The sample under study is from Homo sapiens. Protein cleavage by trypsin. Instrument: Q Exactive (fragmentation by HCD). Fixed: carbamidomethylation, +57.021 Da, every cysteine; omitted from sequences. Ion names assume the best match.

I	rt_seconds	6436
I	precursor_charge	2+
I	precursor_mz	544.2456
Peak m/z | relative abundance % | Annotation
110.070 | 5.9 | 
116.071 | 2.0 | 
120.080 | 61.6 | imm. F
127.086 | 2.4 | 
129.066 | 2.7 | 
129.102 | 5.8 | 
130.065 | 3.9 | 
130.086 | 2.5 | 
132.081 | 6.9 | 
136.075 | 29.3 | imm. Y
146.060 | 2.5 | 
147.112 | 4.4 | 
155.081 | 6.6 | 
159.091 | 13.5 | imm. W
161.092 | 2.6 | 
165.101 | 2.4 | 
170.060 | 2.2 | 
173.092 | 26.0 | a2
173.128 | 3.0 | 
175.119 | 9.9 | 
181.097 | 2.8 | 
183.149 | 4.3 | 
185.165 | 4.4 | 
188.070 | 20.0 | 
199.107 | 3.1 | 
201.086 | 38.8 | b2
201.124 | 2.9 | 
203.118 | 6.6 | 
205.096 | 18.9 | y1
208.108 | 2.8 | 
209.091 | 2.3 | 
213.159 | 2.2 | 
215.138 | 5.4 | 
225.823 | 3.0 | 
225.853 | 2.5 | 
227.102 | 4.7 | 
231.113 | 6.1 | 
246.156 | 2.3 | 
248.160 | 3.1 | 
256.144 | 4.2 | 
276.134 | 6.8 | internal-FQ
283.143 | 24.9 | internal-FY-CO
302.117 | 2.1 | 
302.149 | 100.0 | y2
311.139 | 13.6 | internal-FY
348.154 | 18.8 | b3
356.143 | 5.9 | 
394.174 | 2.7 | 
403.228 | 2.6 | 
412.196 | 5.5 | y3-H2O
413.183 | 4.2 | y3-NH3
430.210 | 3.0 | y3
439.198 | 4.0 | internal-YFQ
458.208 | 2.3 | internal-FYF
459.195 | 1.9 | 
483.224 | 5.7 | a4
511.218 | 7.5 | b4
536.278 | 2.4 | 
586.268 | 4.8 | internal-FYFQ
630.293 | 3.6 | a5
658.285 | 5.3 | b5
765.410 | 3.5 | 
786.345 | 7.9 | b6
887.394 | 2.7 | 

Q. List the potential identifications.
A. AEFYFQPW
ID confidence: 0.99